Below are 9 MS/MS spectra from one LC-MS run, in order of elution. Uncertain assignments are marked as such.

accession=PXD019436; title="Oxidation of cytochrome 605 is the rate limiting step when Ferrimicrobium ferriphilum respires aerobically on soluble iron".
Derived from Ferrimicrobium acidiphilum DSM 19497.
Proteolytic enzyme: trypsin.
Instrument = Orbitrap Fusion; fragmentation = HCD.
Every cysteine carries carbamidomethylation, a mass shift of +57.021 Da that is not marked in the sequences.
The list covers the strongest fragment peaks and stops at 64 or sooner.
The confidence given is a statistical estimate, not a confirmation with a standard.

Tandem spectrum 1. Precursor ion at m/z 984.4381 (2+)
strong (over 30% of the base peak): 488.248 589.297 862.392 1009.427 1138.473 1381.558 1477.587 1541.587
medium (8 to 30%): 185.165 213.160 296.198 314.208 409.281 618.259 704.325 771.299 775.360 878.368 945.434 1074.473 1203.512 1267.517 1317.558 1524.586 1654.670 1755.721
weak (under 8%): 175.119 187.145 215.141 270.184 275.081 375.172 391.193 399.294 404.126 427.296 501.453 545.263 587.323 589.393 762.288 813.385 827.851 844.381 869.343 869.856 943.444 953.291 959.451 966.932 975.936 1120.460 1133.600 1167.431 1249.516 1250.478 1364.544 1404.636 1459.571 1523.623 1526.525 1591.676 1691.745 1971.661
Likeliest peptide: LVTLCNEEM(ox)SADTPSER
Estimated confidence: confident
PTMs: oxidation on M9
Precursor mass error: +0.2 ppm
Cleavages seen: 14 of 16
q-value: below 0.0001
Order not shown by the fragments: L1-V2, S15-E16
Fragment ions: 175.119 is y1, 391.193 is y3, 488.248 is y4, 589.297 is y5, 704.325 is y6, 775.360 is y7, 862.392 is y8, 1009.427 is y9, 1138.473 is y10, 1267.517 is y11, 1381.558 is y12, 1541.587 is y13, 771.299 is y13(2+), 1654.670 is y14, 1755.721 is y15, 878.368 is y15(2+), 213.160 is b2, 314.208 is b3, 427.296 is b4, 587.323 is b5, 959.451 is b8, 844.381 is y8-H2O, 945.434 is y9-CH4SO, 1074.473 is y10-CH4SO, 1120.460 is y10-H2O, 1203.512 is y11-CH4SO, 1249.516 is y11-H2O, 1250.478 is y11-NH3, 1317.558 is y12-CH4SO, 1364.544 is y12-NH3, 1477.587 is y13-CH4SO, 762.288 is y13-H2O(2+), 869.856 is y15-NH3(2+), 296.198 is b3-H2O, 409.281 is b4-H2O, 813.385 is b7-NH3, 185.165 is a2, 399.294 is a4, 975.936 is parent-NH3(2+), 187.145 is internal TL-CO, 215.141 is internal TL, 275.081 is internal CN, 375.172 is internal TLC, 404.126 is internal CNE

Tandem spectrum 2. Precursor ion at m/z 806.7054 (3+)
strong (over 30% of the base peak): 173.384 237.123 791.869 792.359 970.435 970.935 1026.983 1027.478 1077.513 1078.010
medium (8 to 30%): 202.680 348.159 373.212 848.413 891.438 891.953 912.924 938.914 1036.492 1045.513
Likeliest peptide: TYTLDEINQGYADM(ox)RDGANVR
Estimated confidence: probable
PTMs: oxidation on M14
Precursor mass error: +1.1 ppm
Cleavages seen: 6 of 20
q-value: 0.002
Order not shown by the fragments: T1-Y2, N8-R21
Fragment ions: 791.869 is y14(2+), 848.413 is y15(2+), 912.924 is y16(2+), 970.435 is y17(2+), 1026.983 is y18(2+), 1077.513 is y19(2+), 1045.513 is y19-CH4SO(2+), 348.159 is b3-H2O, 237.123 is a2, 970.935 is y17(2+) isotope, 1027.478 is y18(2+) isotope, 1078.010 is y19(2+) isotope

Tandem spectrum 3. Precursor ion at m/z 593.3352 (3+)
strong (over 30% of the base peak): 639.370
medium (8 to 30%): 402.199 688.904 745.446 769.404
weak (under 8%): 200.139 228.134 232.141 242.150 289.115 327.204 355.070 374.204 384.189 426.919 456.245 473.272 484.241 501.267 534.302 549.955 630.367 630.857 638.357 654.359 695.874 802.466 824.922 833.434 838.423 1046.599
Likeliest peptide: SSNLVPIGSIRPPVEGR
Estimated confidence: probable
PTMs: none
Precursor mass error: -0.5 ppm
Cleavages seen: 7 of 16
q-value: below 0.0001
Order not shown by the fragments: P6-I7, G8-R11, P12-E15, G16-R17
Fragment ions: 232.141 is y2, 654.359 is y6, 534.302 is y10(2+), 639.370 is y12(2+), 688.904 is y13(2+), 745.446 is y14(2+), 802.466 is y15(2+), 289.115 is b3, 402.199 is b4, 501.267 is b5, 630.367 is y12-H2O(2+), 630.857 is y12-NH3(2+), 384.189 is b4-H2O, 484.241 is b5-NH3, 838.423 is b9-NH3, 374.204 is a4, 473.272 is a5, 200.139 is internal NL-CO, 228.134 is internal NL, 327.204 is internal NLV

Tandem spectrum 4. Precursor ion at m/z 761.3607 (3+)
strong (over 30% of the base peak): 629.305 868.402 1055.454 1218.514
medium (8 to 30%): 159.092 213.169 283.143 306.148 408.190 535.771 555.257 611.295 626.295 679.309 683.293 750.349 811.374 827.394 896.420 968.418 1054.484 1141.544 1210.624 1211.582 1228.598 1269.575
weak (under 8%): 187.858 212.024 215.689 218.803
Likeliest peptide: HGYATVPTSVGASWGGQAFGM(ox)GK
Estimated confidence: confident
PTMs: oxidation on M21
Precursor mass error: +0.7 ppm
Cleavages seen: 11 of 22
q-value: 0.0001
Order not shown by the fragments: H1-V6, P7-T8, S9-V10, G16-Q17, G20-K23
Fragment ions: 408.190 is y4, 555.257 is y5, 626.295 is y6, 811.374 is y8, 868.402 is y9, 1054.484 is y10, 1269.575 is y13, 629.305 is b6, 827.394 is b8, 535.771 is b11(2+), 1141.544 is b12, 1228.598 is b13, 611.295 is b6-H2O, 306.148 is b6-H2O(2+), 896.420 is b9-H2O, 159.092 is imm(W)

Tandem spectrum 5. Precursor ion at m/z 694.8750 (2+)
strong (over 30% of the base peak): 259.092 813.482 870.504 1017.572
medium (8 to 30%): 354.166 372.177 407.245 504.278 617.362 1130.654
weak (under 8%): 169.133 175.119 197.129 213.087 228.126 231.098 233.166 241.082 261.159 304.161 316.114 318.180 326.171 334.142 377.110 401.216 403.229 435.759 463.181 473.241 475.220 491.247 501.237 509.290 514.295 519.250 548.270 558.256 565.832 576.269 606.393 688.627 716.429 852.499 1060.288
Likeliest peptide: EEIFGPVLTVER
Estimated confidence: confident
PTMs: none
Precursor mass error: +0.5 ppm
Cleavages seen: 10 of 11
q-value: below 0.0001
Order not shown by the fragments: none
Fragment ions: 175.119 is y1, 304.161 is y2, 403.229 is y3, 504.278 is y4, 617.362 is y5, 716.429 is y6, 813.482 is y7, 407.245 is y7(2+), 870.504 is y8, 435.759 is y8(2+), 1017.572 is y9, 509.290 is y9(2+), 1130.654 is y10, 565.832 is y10(2+), 259.092 is b2, 372.177 is b3, 519.250 is b4, 576.269 is b5, 852.499 is y8-H2O, 241.082 is b2-H2O, 354.166 is b3-H2O, 501.237 is b4-H2O, 558.256 is b5-H2O, 231.098 is a2, 491.247 is a4, 548.270 is a5, 169.133 is internal PV-CO, 197.129 is internal PV, 233.166 is internal IF-CO, 261.159 is internal IF, 318.180 is internal IFG, 401.216 is internal FGPV

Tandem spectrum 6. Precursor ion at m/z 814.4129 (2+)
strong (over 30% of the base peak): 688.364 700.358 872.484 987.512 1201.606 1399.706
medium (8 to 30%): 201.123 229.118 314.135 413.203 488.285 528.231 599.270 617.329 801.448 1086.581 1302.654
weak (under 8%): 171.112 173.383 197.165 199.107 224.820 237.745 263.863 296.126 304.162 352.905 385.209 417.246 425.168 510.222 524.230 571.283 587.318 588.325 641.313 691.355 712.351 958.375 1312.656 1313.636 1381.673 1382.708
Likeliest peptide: VEPTDVDAIAEAIER
Estimated confidence: confident
PTMs: none
Precursor mass error: +0.7 ppm
Cleavages seen: 12 of 14
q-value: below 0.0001
Order not shown by the fragments: V1-E2, E14-R15
Fragment ions: 304.162 is y2, 417.246 is y3, 488.285 is y4, 617.329 is y5, 688.364 is y6, 801.448 is y7, 872.484 is y8, 987.512 is y9, 1086.581 is y10, 1201.606 is y11, 1302.654 is y12, 1399.706 is y13, 700.358 is y13(2+), 229.118 is b2, 641.313 is b6, 691.355 is y13-H2O(2+), 201.123 is a2, 171.112 is internal PT-CO, 199.107 is internal PT, 296.126 is internal PTD-H2O, 314.135 is internal PTD, 385.209 is internal AIAE, 413.203 is internal PTDV, 528.231 is internal PTDVD, 599.270 is internal PTDVDA

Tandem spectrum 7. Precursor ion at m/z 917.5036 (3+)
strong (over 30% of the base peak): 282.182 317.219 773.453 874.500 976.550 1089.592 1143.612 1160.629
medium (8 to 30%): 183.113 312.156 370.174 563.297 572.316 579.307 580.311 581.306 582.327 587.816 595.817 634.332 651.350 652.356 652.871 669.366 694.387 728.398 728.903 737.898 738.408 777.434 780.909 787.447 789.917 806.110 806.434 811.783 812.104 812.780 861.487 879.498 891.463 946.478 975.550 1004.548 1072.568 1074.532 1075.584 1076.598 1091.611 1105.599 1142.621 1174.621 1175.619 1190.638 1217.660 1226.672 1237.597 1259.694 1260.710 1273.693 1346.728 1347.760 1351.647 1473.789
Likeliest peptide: VTVPANSPLPVDLTSVANTTGTQAVAVK
Estimated confidence: probable
PTMs: none
Precursor mass error: +1.0 ppm
Cleavages seen: 12 of 27
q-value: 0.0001
Order not shown by the fragments: V1-N6, S7-L9, V11-D12, L13-T14, G21-V25, A26-K28
Fragment ions: 317.219 is y3, 773.453 is y8, 874.500 is y9, 975.550 is y10, 1089.592 is y11, 1160.629 is y12, 1259.694 is y13, 1346.728 is y14, 582.327 is b6, 879.498 is b9, 976.550 is b10, 1190.638 is b12, 1072.568 is y11-NH3, 1142.621 is y12-H2O, 1143.612 is y12-NH3, 183.113 is b2-H2O, 282.182 is b3-H2O, 651.350 is b7-H2O, 861.487 is b9-H2O, 1473.789 is b15-H2O, 312.156 is internal PVD, 370.174 is internal PANS, 580.311 is internal PANSPL

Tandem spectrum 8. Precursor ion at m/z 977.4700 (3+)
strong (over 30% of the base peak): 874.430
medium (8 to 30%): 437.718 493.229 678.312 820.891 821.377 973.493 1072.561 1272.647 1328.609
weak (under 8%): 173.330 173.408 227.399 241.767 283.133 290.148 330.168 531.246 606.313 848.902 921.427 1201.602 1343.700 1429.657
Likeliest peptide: TDLYLADEM(ox)FITGTAAEVVPVSSVDDR
Estimated confidence: confident
PTMs: oxidation on M9
Precursor mass error: -0.7 ppm
Cleavages seen: 14 of 26
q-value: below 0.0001
Order not shown by the fragments: T1-L3, A6-E8, M9-I11, G13-T14, P20-V21, S22-D25, D26-R27
Fragment ions: 290.148 is y2, 678.312 is y6, 874.430 is y8, 437.718 is y8(2+), 973.493 is y9, 1072.561 is y10, 1201.602 is y11, 1272.647 is y12, 1343.700 is y13, 330.168 is b3, 493.229 is b4, 606.313 is b5, 921.427 is b8, 1328.609 is b11, 1429.657 is b12

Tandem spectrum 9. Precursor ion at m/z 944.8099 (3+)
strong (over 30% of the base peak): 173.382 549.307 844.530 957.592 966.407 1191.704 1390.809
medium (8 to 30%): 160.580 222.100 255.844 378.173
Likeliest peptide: FGEM(ox)EVWALEAYGAAYALQELLTIK
Estimated confidence: possible
Fragment ions: 844.530 is y7, 957.592 is y8, 1191.704 is y10, 1390.809 is y13, 966.407 is b8